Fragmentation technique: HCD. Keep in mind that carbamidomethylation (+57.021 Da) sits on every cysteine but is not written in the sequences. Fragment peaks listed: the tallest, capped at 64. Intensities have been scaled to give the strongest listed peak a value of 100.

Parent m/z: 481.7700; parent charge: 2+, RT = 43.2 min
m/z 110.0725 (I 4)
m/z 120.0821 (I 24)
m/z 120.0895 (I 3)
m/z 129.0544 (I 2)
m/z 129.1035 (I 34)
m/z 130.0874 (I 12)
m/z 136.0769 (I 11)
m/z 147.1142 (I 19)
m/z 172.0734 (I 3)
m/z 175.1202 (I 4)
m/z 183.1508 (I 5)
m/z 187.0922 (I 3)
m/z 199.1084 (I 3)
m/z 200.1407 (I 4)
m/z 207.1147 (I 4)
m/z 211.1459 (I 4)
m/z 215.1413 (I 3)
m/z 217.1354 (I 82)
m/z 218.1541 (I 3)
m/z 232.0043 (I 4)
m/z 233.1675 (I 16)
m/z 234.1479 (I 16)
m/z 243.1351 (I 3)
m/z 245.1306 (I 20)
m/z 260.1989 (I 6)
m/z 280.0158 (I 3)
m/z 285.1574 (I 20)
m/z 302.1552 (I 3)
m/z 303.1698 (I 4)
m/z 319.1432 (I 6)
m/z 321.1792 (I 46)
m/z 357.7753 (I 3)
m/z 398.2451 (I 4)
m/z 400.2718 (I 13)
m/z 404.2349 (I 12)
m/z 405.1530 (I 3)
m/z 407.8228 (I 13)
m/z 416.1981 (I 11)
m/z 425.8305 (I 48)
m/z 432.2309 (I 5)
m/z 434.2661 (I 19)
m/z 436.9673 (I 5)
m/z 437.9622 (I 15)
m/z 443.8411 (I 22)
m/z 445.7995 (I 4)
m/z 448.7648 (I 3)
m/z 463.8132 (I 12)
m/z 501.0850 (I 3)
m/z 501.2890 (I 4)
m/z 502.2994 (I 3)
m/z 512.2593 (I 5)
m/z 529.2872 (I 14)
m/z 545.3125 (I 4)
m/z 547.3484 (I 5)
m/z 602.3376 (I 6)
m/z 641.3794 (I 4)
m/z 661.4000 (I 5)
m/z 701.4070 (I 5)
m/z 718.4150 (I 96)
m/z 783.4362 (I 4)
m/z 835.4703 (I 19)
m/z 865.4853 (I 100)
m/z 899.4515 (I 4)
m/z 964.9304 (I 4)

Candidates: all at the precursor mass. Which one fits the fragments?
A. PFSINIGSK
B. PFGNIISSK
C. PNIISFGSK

Choose B, PFGNIISSK. Ion matches (b and y): 5 for A, 12 for B and 3 for C.

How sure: 0.90
Annotation:
ion	m/z
immonium F	120.08
y1-H2O	129.10
y1-NH3	130.09
y1	147.11
internal-GN	172.07
a2	217.14
y2	234.15
b2	245.13
internal-GNI	285.16
b3	302.16
y3-H2O	303.17
internal-FGN	319.14
y3	321.18
internal-GNII	398.25
b4	416.20
internal-FGNI	432.23
y4	434.27
a5	501.29
b5-NH3	512.26
b5	529.29
y5	547.35
y6	661.40
y7	718.42
y8	865.49